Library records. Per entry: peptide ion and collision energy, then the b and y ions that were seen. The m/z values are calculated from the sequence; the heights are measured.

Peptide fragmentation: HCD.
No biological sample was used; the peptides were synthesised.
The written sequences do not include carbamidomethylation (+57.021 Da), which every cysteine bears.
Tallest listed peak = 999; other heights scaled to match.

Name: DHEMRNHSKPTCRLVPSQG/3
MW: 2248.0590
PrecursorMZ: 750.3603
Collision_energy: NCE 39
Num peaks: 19
204.10 200 y2
253.09 999 b2
291.13 90 y3
382.14 360 b3
388.18 260 y4
460.69 140 b7^2
504.21 110 b8^2
568.26 140 b9^2
669.28 130 b5
783.32 170 b6
825.37 140 b13^2
881.91 80 b14^2
920.38 110 b7
931.45 70 b15^2
934.47 90 y16^2
998.99 100 y17^2
1017.51 170 y9
1114.57 949 y10
1135.51 110 b9

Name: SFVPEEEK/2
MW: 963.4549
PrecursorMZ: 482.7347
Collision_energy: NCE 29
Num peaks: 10
147.11 50 y1
235.11 559 b2
276.16 40 y2
316.15 80 y5^2
334.18 40 b3
365.68 20 y6^2
405.20 70 y3
534.24 50 y4
631.29 999 y5
730.36 310 y6

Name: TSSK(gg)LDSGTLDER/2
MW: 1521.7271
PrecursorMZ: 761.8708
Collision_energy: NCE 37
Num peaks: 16
175.12 250 y1
189.09 80 b2
304.16 979 y2
417.20 40 b7^2
419.19 90 y3
518.26 20 b4
532.27 70 y4
624.31 10 y10^2
631.34 20 b5
633.32 50 y5
690.34 220 y6
777.37 839 y7
892.40 999 y8
1005.48 919 y9
1247.62 60 y10
1334.65 80 y11

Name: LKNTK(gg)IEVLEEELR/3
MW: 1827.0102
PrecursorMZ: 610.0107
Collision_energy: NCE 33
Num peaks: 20
175.12 230 y1
242.19 120 b2
288.20 230 y2
350.21 70 b5^2
356.23 70 b3
394.71 60 y6^2
417.25 160 y3
457.28 120 b4
471.27 90 b7^2
546.29 470 y4
675.33 999 y5
699.41 230 b5
788.41 959 y6
812.50 200 b6
857.97 60 y13^2
887.48 460 y7
941.54 160 b7
1016.53 420 y8
1040.61 150 b8
1129.61 140 y9

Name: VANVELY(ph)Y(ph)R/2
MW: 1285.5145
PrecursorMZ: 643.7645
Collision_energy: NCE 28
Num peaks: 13
171.11 310 b2
175.12 170 y1
285.16 779 b3
384.22 190 b4
418.15 50 y2
513.27 70 b5
558.71 60 y7^2
661.18 460 y3
774.26 999 y4
903.30 400 y5
1002.37 569 y6
1116.42 410 y7
1187.45 80 y8

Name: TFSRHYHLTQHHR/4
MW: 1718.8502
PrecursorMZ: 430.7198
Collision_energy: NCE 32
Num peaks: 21
156.59 120 y2^2
175.12 919 y1
225.12 120 y3^2
310.17 300 y7^3
312.18 999 y2
339.68 220 y5^2
396.22 320 y6^2
449.24 739 y3
464.75 320 y7^2
465.22 280 b7^2
491.25 679 y11^3
492.26 240 b4
521.76 100 b8^2
540.27 559 y12^3
546.28 100 y8^2
577.30 320 y4
629.32 260 b5
636.32 80 b10^2
678.34 739 y5
791.43 559 y6
928.49 80 y7

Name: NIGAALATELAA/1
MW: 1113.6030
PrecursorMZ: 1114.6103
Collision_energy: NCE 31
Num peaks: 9
228.13 360 b2
285.16 350 b3
356.19 509 b4
427.23 999 b5
540.31 659 b6
611.35 480 b7
712.40 160 b8
841.44 320 b9
954.53 180 b10

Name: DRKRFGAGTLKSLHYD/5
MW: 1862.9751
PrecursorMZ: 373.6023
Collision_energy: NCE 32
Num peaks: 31
134.04 260 y1
254.15 70 b6^3
272.14 60 b2
277.82 40 b7^3
278.67 130 b4^2
296.83 20 b8^3
297.11 390 y2
317.65 50 y5^2
326.17 30 y8^3
330.51 40 b9^3
352.20 70 b5^2
380.71 380 b6^2
381.69 110 y6^2
400.23 50 b3
416.23 250 b7^2
434.17 649 y3
438.23 130 y7^2
439.92 180 b12^3
444.74 999 b8^2
477.61 80 b13^3
488.76 50 y8^2
495.27 480 b9^2
517.27 70 y9^2
523.30 140 b14^3
547.25 70 y4
551.81 250 b10^2
615.86 190 b11^2
634.28 350 y5
659.37 30 b12^2
762.38 180 y6
875.46 20 y7

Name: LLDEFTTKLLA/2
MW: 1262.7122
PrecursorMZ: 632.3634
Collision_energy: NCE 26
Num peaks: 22
203.14 290 y2
227.18 480 b2
316.22 20 y3
342.20 210 b3
471.24 110 b4
474.76 190 b8^2
519.28 10 y9^2
531.30 170 b9^2
545.37 110 y5
575.82 20 y10^2
587.84 50 b10^2
618.31 70 b5
646.41 260 y6
719.36 50 b6
793.48 290 y7
820.41 90 b7
922.52 150 y8
948.50 619 b8
1037.55 779 y9
1061.59 999 b9
1150.64 90 y10
1174.67 50 b10

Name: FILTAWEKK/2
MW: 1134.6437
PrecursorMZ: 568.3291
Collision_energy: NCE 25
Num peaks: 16
147.11 40 y1
261.16 519 b2
275.21 100 y2
374.24 70 b3
404.25 20 y3
438.25 250 y7^2
475.29 30 b4
494.79 100 y8^2
546.33 20 b5
590.33 80 y4
661.37 120 y5
732.41 10 b6
762.41 380 y6
861.45 40 b7
875.50 999 y7
988.58 40 y8

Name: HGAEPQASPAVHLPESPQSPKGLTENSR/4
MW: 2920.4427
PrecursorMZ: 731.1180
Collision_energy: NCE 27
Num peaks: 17
195.09 87 b2
395.17 130 b4
591.79 478 b12^2
626.32 87 y17^3
648.33 391 b13^2
700.86 87 y13^2
715.37 87 y20^3
716.03 43 b21^3
778.35 87 b8
804.89 43 b16^2
813.91 999 y15^2
843.10 174 y24^3
870.45 217 y16^2
928.80 43 y27^3
938.98 87 y17^2
946.44 43 b10
1045.51 130 b11